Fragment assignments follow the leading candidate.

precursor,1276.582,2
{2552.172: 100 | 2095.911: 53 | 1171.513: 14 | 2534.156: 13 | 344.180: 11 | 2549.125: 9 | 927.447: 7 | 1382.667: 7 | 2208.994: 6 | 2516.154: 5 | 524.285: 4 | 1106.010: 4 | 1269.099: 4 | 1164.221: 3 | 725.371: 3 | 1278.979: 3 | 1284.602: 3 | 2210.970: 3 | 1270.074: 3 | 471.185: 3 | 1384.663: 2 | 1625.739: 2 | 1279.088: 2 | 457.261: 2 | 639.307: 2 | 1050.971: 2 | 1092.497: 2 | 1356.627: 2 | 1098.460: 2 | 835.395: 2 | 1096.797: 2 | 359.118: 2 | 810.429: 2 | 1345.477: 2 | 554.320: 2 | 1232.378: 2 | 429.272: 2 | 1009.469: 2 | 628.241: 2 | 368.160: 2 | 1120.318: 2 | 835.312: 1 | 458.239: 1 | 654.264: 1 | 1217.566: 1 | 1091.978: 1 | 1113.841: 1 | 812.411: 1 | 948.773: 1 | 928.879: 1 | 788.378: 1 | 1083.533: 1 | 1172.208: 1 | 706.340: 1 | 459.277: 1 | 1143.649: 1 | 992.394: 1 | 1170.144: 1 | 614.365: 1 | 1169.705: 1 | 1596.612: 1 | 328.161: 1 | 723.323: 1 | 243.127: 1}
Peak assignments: {"b3": 344.180, "a4": 429.272, "b4": 457.261, "internal PGNSD": 471.185, "y4": 524.285, "b5": 554.320, "y5": 639.307, "b7": 725.371, "b8": 812.411, "b9": 927.447, "y22-NH3(2+)": 1217.566, "b13": 1382.667, "y14": 1625.739, "y19": 2095.911, "y20": 2208.994, "precursor": 2552.172}
ID: TLEIPGNSDPNMIPDGDFN[Deamidated]SYVR, probability 0.85
Modifications: deamidation on N19 | Elemental formula: C110H166N28O40S | Neutral mass: 2551.149 Da

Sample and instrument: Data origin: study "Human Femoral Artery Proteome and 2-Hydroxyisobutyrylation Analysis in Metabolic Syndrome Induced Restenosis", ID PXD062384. The sample is from Homo sapiens. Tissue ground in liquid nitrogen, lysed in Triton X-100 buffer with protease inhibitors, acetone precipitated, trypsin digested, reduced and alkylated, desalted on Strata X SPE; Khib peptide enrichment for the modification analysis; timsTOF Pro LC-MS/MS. Digestion protease: trypsin. Acquisition was done on timsTOF Pro. Peaks come from MaxQuant's processed lists, in which most multiply charged fragments are given as 1+.